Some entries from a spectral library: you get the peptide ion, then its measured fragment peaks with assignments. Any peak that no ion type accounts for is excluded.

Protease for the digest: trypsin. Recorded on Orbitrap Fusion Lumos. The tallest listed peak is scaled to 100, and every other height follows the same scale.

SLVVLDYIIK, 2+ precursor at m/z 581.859
129.102:17.0% [y1-H2O]
130.086:8.5% [y1-NH3]
136.076:17.8% [immonium Y]
147.113:16.3% [y1]
173.128:100.0% [a2]
201.123:83.4% [b2]
260.198:16.7% [y2]
300.192:25.4% [b3]
328.188:7.8% [int(VLD)]
373.281:5.9% [y3]
392.182:19.2% [int(LDY)]
491.250:14.6% [int(VLDY)]
505.265:11.6% [int(LDYI)]
536.345:15.6% [y4]
651.370:15.8% [y5]
764.454:51.4% [y6]
863.524:58.9% [y7]
962.591:41.5% [y8]
Conf.: very strong